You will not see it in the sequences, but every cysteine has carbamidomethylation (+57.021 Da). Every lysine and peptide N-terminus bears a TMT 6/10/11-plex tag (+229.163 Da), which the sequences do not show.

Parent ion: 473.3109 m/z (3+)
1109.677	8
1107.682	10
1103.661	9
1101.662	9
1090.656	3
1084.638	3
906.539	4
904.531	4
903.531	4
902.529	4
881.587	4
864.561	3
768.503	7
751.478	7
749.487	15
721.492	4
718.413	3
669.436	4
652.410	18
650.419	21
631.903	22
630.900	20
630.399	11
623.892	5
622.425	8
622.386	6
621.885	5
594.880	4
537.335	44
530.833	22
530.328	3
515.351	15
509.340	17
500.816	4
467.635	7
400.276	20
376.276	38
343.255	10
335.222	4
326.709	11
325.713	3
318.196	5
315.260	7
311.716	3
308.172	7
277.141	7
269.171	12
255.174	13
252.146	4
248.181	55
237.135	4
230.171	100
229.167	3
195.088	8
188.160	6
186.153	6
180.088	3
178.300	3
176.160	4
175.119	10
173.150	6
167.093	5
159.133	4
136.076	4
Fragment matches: 376.276 is y1; 669.436 is y3; 335.222 is y3^2+; 768.503 is y4; 881.587 is y5; 343.255 is b1; 400.276 is b2; 537.335 is b3; 269.171 is b3^2+; 650.419 is b4; 325.713 is b4^2+; 749.487 is b5; 515.351 is y2-NH3; 652.410 is y3-NH3; 326.709 is y3-NH3^2+; 751.478 is y4-NH3; 864.561 is y5-NH3; 315.260 is a1; 509.340 is a3; 622.425 is a4; 721.492 is a5; 467.635 is precursor-NH3^3+; 308.172 is internal GHL; 230.171 is tag ion
Candidate sequences:
#1 LGHLVHRK	99%
Mods: only the fixed ones
Theoretical neutral mass: 1416.9083 Da
Mass error: +1.8 ppm
Explained intensity: 55%
Organism: Mus musculus

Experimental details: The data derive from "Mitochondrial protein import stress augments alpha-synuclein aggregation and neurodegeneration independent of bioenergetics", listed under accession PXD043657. Taxon: Mus musculus. Sample details: material: spinal cord, Triton X-100 insoluble fraction; extract: 0.5% Triton X-100 insoluble fraction. Cleavage enzyme: trypsin. Run on Orbitrap Fusion Lumos.